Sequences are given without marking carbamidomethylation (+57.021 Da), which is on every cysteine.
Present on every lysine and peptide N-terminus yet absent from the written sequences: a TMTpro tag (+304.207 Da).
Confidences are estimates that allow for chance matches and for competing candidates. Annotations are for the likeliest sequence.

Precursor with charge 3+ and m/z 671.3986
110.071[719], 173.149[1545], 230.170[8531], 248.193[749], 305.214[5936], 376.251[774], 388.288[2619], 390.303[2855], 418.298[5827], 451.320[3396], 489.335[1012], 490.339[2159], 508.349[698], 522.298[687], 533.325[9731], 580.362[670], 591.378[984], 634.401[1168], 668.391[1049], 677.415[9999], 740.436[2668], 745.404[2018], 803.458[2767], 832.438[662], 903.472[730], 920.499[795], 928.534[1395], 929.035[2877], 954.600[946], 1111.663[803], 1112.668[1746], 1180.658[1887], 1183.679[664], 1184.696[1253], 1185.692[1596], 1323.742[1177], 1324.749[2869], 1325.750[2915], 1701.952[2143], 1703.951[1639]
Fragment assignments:
m/z 677.415: y3
m/z 533.325: b2
m/z 305.214: whole tag
m/z 418.298: b1
m/z 451.320: y1
m/z 390.303: a1
m/z 803.458: int PDSAK
m/z 740.436: y8^2
m/z 745.404: b4
m/z 634.401: y6^2
m/z 668.391: b7^2
m/z 591.378: int SAK
m/z 903.472: b6
m/z 580.362: y2
m/z 832.438: b5
Candidate sequences:
1. LDPDSAKPEK [confident]
Mass error: -1.6 ppm
Taxon: Homo sapiens
Order not fixed by the main ion series: P3-D4

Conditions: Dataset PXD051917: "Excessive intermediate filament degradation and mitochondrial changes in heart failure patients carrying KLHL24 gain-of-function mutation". The sample derives from Homo sapiens. Proteins were cut into peptides with trypsin. These are HCD spectra acquired on Orbitrap Exploris 480.